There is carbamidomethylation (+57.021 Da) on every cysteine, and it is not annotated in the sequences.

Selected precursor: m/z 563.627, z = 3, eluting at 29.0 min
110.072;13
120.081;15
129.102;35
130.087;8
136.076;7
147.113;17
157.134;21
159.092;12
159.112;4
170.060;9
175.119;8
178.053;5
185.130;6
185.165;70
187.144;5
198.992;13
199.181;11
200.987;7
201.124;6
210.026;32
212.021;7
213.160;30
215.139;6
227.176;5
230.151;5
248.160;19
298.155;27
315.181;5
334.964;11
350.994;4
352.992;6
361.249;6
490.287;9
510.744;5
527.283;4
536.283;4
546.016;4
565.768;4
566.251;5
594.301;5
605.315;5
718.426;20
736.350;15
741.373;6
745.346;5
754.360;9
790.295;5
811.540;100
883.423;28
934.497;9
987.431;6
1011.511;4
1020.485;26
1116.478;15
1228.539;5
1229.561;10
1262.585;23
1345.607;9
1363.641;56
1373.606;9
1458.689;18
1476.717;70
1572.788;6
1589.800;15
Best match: VLLTNQHFMDELTK
P(correct): 99%
Bond coverage: 11 of 13
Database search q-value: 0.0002
Protein's organism: Acanthamoeba castellanii
Residues the ladder does not order: N5-Q6, E11-L12
Interpreted peaks: y1 = 147.113; y2 = 248.160; y4 = 490.287; y5 = 605.315; y6 = 736.350; y7 = 883.423; y8 = 1020.485; y8++ = 510.744; y10 = 1262.585; y11 = 1363.641; y12 = 1476.717; y13 = 1589.800; b2 = 213.160; y1-H2O = 129.102; y1-NH3 = 130.087; y2-H2O = 230.151; y9-H2O++ = 565.768; a2 = 185.165; int LT-CO = 187.144; int LL-CO = 199.181; int LT = 215.139; int LL = 227.176; imm. H = 110.072; imm. F = 120.081

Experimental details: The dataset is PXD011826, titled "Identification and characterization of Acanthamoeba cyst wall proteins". Derived from Acanthamoeba castellanii str. Neff. Experimental condition: strain: Neff; material: purified mature cyst walls. The peptides come from proteins digested with trypsin.